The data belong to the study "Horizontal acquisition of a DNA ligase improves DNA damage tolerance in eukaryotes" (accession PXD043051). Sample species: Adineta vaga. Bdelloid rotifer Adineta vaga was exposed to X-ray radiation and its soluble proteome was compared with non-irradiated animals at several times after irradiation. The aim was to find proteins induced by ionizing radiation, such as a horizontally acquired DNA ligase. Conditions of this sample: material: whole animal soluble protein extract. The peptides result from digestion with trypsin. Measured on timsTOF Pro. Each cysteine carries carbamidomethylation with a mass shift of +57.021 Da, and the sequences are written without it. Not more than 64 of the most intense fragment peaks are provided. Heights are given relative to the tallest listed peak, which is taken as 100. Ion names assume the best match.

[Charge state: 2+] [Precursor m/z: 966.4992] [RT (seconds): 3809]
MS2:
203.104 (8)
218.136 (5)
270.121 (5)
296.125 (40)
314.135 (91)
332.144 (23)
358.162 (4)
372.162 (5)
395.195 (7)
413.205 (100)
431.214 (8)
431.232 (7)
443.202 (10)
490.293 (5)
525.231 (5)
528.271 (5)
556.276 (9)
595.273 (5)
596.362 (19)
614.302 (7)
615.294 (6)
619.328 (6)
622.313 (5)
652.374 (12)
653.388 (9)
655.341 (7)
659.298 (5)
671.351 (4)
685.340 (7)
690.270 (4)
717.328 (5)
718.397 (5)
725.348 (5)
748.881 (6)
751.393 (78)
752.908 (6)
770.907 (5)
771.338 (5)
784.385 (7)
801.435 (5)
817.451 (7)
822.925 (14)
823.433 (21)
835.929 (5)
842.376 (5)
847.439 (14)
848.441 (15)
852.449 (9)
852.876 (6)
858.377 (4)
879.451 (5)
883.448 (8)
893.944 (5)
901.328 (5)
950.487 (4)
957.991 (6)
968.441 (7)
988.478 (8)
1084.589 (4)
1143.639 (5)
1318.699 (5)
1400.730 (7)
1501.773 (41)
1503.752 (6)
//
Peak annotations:
| m/z | ion |
|---|---|
| 490.29 | y4 |
| 619.33 | y5 +E |
| 718.40 | y6 +V |
| 847.44 | y7 +E |
| 1501.77 | y13 |
| 751.39 | y13(2+) |
| 332.14 | b3 +[Acetyl]-STT |
| 431.21 | b4 +V |
| 528.27 | b5 +P |
| 615.29 | b6 +S |
| 314.14 | b3-18 |
| 413.21 | b4-18 |
| 203.10 | a2 |
| 957.99 | parent-17(2+) |
| 358.16 | int EVE |
| 655.34 | int PSTQQI |
| 848.44 | y7+i |
Likeliest peptide: [Acetyl]-STTVPSTQQIEVEETIK
Reliability: 0.99
Other possibilities: n/a
Mods: acetylation on the N-terminus
Chemical formula: C82H138N20O33
Precursor error: +5.3 ppm
Bonds covered: 8 of 16
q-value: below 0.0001
Order taken from the database: S1-T3, T7-I10, E14-K17